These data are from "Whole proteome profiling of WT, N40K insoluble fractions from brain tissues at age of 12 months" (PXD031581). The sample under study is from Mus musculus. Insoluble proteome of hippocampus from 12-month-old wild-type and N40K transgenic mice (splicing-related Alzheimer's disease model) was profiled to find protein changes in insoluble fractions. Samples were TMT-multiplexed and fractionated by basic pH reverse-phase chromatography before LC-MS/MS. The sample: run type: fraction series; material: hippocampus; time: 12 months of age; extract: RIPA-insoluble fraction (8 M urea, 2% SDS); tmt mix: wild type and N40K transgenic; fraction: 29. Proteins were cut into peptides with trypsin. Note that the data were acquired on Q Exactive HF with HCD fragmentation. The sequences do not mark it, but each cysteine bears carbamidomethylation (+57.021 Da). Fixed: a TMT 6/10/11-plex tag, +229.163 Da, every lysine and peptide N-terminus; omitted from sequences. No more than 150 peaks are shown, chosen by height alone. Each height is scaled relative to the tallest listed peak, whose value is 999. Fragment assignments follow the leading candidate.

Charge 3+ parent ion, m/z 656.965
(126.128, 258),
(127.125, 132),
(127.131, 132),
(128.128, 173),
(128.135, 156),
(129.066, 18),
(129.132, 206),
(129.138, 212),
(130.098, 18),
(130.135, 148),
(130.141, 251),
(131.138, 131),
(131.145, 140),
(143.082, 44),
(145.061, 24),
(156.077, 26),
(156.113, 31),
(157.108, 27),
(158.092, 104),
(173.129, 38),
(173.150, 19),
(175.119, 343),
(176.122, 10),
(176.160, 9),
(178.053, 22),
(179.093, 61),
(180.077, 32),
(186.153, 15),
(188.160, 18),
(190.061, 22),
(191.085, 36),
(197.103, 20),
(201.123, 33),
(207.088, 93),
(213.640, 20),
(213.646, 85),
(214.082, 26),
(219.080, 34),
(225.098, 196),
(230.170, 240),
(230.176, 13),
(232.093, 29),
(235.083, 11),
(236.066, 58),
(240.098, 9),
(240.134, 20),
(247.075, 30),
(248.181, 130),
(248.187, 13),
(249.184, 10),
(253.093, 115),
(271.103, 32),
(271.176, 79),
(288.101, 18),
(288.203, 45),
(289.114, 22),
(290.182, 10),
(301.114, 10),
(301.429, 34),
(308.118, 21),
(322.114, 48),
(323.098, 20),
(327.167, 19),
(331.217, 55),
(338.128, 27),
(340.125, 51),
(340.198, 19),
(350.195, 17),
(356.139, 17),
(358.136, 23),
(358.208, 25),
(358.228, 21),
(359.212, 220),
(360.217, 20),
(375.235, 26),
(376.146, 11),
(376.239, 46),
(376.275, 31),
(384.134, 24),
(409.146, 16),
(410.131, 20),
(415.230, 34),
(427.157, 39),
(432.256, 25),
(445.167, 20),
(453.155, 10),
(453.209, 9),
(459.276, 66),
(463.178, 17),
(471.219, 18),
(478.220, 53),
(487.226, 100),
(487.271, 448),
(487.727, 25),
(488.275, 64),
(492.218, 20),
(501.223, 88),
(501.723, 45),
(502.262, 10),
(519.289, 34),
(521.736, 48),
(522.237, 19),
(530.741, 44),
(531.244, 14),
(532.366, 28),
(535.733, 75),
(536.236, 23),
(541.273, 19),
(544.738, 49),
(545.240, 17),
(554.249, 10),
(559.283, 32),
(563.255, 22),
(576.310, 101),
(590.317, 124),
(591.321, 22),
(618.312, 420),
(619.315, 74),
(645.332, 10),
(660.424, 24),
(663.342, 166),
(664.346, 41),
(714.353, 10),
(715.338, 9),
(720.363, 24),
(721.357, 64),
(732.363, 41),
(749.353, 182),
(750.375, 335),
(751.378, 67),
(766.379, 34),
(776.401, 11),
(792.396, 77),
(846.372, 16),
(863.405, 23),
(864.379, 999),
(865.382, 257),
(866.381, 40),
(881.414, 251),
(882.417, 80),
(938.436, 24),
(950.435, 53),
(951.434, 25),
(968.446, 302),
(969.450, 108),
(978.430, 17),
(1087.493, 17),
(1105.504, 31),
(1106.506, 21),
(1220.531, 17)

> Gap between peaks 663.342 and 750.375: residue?
Gap of 87.033 observed, consistent with residue mass 87.032 for serine (S).

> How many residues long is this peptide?
16 residues in total.

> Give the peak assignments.
reporter = 126.128 | reporter = 127.125 | reporter = 127.131 | reporter = 128.128 | reporter = 128.135 | reporter = 129.132 | reporter = 129.138 | reporter = 130.135 | reporter = 130.141 | reporter = 131.138 | reporter = 131.145 | SG internal = 145.061 | y1-H2O = 157.108 | y1-NH3 = 158.092 | SL-CO internal = 173.129 | y1 = 175.119 | y1 iso1 = 176.122 | SM-CO internal = 191.085 | HS-CO internal = 197.103 | SL internal = 201.123 | HS-H2O internal = 207.088 | SSG-H2O internal = 214.082 | SM internal = 219.080 | HS internal = 225.098 | intact tag = 230.170 | SSG internal = 232.093 | MN[+0.9840] internal = 247.075 | N[+0.9840]H internal = 253.093 | y2-NH3 = 271.176 | y2 = 288.203 | SGSG internal = 289.114 | N[+0.9840]HS-H2O internal = 322.114 | a1 = 331.217 | HSM-H2O internal = 338.128 | N[+0.9840]HS internal = 340.125 | HSM internal = 356.139 | y3-NH3 = 358.208 | b1 = 359.212 | b1 iso1 = 360.217 | y3 = 375.235 | MN[+0.9840]H internal = 384.134 | y4-NH3 = 415.230 | y4 = 432.256 | a2 = 459.276 | b2 = 487.271 | b2 iso1 = 488.275 | b6-H2O^2+ = 492.218 | b6^2+ = 501.223 | b6^2+ iso1 = 501.723 | y5-NH3 = 502.262 | y5 = 519.289 | b7-H2O^2+ = 535.733 | b7-H2O^2+ iso1 = 536.236 | b7^2+ = 544.738 | b7^2+ iso1 = 545.240 | y6-NH3 = 559.283 | y6 = 576.310 | a3 = 590.317 | a3 iso1 = 591.321 | b3 = 618.312 | b3 iso1 = 619.315 | y7-H2O = 645.332 | y7 = 663.342 | y7 iso1 = 664.346 | a4 = 721.357 | y8-H2O = 732.363 | b4 = 749.353 | y8 = 750.375 | y8 iso1 = 751.378 | b5-H2O = 846.372 | y9-H2O = 863.405 | b5 = 864.379 | b5 iso1 = 865.382 | b5 iso2 = 866.381 | y9 = 881.414 | y9 iso1 = 882.417 | y10-H2O = 950.435 | y10-H2O iso1 = 951.434 | y10 = 968.446 | y10 iso1 = 969.450 | y11-H2O = 1087.493 | y11 = 1105.504 | y11 iso1 = 1106.506 | y12 = 1220.531

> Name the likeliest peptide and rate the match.
EQMMN[+0.9840]HSMSSGSGSLR, probability 99%

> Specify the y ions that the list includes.
y1, y2, y3, y4, y5, y6, y7, y8, y9, y10, y11 and y12.